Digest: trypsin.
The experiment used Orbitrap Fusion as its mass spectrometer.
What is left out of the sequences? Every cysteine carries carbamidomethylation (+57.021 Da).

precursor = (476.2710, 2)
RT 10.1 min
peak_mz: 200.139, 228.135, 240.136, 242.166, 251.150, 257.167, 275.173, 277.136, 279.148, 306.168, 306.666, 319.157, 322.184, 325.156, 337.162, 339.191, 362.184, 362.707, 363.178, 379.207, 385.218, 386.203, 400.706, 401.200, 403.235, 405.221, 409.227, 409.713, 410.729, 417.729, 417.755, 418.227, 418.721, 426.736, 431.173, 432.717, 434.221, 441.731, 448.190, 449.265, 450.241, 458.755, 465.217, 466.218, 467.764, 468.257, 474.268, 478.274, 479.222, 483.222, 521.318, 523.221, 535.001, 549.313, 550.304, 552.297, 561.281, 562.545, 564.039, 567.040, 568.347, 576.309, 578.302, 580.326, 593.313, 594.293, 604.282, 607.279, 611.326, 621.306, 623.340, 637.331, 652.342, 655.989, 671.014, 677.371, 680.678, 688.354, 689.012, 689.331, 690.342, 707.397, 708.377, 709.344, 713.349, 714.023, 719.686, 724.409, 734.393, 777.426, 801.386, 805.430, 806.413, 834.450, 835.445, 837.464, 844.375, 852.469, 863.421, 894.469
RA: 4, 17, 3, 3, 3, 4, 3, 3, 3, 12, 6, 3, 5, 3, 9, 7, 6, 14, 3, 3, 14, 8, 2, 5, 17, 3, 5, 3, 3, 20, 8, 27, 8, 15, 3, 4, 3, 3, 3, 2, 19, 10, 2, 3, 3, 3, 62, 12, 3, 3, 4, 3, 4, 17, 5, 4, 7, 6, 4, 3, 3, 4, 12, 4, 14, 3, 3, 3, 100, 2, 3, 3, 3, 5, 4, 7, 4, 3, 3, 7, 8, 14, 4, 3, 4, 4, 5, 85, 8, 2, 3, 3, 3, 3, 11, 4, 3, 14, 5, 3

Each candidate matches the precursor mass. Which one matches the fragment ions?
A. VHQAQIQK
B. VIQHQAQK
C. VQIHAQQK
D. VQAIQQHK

(C)

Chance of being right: 99%
Fragment ions: 275.173 [y2 +QK], 403.235 [y3 +Q], 474.268 [y4 +A], 611.326 [y5 +H], 306.168 [y5²⁺], 724.409 [y6 +I], 362.707 [y6²⁺], 852.469 [y7 +Q], 426.736 [y7²⁺], 228.135 [b2 +VQ], 478.274 [b4 +IH], 549.313 [b5 +A], 677.371 [b6 +Q], 339.191 [b6²⁺], 805.430 [b7 +Q], 385.218 [y3-H2O], 386.203 [y3-NH3], 594.293 [y5-NH3], 707.397 [y6-NH3], 835.445 [y7-NH3], 418.227 [y7-NH3²⁺], 200.139 [a2], 521.318 [a5], 467.764 [precursor-NH3²⁺], 251.150 [int(IH)], 337.162 [int(HAQ)], 379.207 [int(QIH)], 465.217 [int(HAQQ)]